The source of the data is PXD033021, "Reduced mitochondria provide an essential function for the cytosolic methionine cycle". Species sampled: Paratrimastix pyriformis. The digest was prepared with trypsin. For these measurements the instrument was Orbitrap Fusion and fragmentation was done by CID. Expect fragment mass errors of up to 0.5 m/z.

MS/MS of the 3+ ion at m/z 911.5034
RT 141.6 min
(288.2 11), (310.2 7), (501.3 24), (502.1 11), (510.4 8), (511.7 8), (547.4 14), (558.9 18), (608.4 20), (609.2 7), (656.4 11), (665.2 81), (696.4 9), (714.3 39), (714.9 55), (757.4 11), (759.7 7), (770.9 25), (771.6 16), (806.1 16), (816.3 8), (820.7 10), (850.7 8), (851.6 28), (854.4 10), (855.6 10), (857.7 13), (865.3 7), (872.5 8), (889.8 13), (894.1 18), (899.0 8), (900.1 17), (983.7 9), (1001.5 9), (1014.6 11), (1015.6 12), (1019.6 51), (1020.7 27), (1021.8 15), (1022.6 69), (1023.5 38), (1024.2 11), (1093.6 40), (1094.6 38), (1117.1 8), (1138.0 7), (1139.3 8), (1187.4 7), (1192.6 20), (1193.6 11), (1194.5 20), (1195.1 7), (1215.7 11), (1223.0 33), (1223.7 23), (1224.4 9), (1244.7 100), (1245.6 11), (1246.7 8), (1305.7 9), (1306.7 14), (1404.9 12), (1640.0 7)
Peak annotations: y6 (696.4); y9 (1022.6); y9^2 (511.7); y10 (1093.6); y10^2 (547.4); y11 (1192.6); y12 (1305.7); y13 (1404.9); y16^2 (857.7); y22^2 (1195.1); b4 (656.4); b6 (872.5); b7 (1019.6); b8^2 (558.9); b9 (1215.7); b9^2 (608.4); b10^2 (665.2); b11^2 (714.9); b12^2 (770.9); b13 (1640.0); b13^2 (820.7); b3-18 (510.4); b7-18 (1001.5); b7 iso1 (1020.7); y9 iso1 (1023.5); y11 iso1 (1193.6)
Possible peptides:
#1 (+229.16)-NIAQDTFPVLVLVAPNDHVVDAR (99%)
Mods: a TMT 6/10/11-plex tag on the N-terminus
Formula: C120[13C]4H199N32[15N]O36
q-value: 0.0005
Protein's organism: Paratrimastix pyriformis
Measured neutral mass: 2731.488 Da